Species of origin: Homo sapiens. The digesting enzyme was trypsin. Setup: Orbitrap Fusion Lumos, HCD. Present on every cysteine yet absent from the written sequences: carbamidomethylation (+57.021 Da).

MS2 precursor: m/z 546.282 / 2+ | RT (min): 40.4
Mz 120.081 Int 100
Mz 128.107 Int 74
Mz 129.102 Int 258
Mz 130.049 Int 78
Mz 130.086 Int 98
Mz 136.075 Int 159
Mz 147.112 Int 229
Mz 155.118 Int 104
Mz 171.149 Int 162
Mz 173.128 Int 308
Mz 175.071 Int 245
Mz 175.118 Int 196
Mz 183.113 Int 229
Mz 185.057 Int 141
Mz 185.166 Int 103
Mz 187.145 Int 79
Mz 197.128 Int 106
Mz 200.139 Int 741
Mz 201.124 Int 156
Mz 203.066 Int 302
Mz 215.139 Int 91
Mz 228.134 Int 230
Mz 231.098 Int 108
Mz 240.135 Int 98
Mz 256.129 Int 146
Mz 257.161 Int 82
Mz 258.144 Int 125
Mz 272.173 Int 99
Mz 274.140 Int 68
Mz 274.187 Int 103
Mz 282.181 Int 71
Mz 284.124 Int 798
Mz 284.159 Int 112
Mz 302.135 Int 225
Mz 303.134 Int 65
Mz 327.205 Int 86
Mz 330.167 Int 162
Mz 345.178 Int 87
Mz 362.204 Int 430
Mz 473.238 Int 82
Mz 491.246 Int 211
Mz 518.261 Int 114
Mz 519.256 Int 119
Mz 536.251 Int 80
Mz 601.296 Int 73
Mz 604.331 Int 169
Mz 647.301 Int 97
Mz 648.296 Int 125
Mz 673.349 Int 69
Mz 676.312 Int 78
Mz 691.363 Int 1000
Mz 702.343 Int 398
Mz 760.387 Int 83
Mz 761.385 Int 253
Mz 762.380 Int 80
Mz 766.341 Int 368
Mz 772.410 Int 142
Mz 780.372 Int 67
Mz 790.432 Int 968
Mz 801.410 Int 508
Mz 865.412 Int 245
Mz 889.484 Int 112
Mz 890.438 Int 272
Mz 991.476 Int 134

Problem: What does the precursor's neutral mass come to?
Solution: Mass (neutral) 1090.549 Da, computed as (m/z − 1.00728) × 2.

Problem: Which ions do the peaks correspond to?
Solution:
y1-H2O: 129.102
y1-NH3: 130.086
y1: 147.112
int. SL-CO: 173.128
a2: 175.071
int. SL-H2O: 183.113
b2-H2O: 185.057
int. SL: 201.124
b2: 203.066
y2-H2O: 257.161
y2-NH3: 258.144
a3: 274.140
b3-H2O: 284.124
b3: 302.135
int. SLE: 330.167
y3-NH3: 345.178
y3: 362.204
y4-H2O: 473.238
y4: 491.246
y5: 604.331
y6-H2O: 673.349
y6: 691.363
y7: 790.432

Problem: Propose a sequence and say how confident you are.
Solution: DSVVSLESQK, 0.99

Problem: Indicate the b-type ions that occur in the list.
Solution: b2 and b3.

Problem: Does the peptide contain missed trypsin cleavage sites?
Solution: Zero missed sites.

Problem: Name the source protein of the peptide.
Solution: Serum response factor-binding protein 1 (SRFBP1, Q8NEF9), residues 211 to 220.